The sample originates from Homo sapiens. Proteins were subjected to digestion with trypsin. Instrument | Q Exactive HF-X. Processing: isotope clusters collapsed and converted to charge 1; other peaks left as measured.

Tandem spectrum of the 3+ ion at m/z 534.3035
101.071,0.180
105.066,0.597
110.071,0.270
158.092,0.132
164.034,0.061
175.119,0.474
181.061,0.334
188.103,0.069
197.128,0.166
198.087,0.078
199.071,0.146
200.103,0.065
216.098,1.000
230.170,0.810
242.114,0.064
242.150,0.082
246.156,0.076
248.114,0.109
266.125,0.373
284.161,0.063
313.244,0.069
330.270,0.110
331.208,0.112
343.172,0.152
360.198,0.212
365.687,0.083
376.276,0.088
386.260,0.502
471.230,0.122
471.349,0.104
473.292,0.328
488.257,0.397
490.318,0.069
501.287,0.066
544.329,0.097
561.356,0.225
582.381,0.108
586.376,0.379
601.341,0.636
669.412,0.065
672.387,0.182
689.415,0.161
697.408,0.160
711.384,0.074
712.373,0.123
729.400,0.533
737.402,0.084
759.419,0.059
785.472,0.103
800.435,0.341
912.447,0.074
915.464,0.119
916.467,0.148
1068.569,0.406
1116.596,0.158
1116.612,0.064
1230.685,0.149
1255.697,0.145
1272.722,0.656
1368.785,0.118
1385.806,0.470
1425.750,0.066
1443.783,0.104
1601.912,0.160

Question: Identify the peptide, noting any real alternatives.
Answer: SQIK(tmt)DAQLQNAR
Confidence: firm, 99%

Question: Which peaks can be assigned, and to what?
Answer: imm(Q) (101.071), y1-NH3 (158.092), y1 (175.119), a2 (188.103), b2-H2O (198.087), b2-NH3 (199.071), int AQ (200.103), b2 (216.098), tag ion (230.170), int QI (242.150), y2 (246.156), y3-NH3 (343.172), y3 (360.198), y4-NH3 (471.230), int IK(tmt) (471.349), int K(tmt)D (473.292), y4 (488.257), int K(tmt)DA (544.329), int IK(tmt)D (586.376), y5 (601.341), b4-NH3 (669.412), int K(tmt)DAQ (672.387), y6-NH3 (712.373), y6 (729.400), y7 (800.435), y8 (915.464), y9-NH3 (1255.697), y9 (1272.722), y10-NH3 (1368.785), y10 (1385.806)